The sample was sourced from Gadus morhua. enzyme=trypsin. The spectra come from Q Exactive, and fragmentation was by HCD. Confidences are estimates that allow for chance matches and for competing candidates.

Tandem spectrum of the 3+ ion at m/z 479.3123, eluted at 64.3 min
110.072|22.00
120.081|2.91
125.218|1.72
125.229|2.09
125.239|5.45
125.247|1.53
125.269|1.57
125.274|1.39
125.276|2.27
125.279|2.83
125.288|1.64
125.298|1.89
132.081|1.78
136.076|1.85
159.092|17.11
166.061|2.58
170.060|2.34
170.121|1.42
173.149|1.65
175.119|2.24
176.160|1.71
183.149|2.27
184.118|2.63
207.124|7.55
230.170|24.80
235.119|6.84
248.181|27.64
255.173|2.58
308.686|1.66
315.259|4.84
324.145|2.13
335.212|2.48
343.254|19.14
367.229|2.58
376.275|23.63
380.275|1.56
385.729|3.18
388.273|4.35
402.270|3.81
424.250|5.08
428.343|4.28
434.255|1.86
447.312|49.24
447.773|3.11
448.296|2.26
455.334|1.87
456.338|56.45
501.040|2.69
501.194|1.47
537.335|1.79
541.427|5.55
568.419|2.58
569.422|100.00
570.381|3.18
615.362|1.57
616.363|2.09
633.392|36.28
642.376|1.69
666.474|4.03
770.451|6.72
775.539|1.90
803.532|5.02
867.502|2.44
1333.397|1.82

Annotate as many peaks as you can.
376.275 -> y1 +K(tmt); 447.312 -> y2 +A; 633.392 -> y3 +W; 770.451 -> y4 +H; 385.729 -> y4²⁺; 867.502 -> y5 +P; 434.255 -> y5²⁺; 343.254 -> b1 +(tmt)-L; 456.338 -> b2 +L; 569.422 -> b3 +L; 666.474 -> b4 +P; 803.532 -> b5 +H; 402.270 -> b5²⁺; 616.363 -> y3-NH3; 308.686 -> y3-NH3²⁺; 315.259 -> a1; 428.343 -> a2; 541.427 -> a3; 775.539 -> a5; 207.124 -> int(PH-CO); 235.119 -> int(PH); 324.145 -> int(HW); 110.072 -> Imm-H; 159.092 -> Imm-W; 230.170 -> cleaved tag

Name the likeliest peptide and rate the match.
(tmt)-LLLPHWAK(tmt)
How sure: 0.99
Lower-ranked matches: none found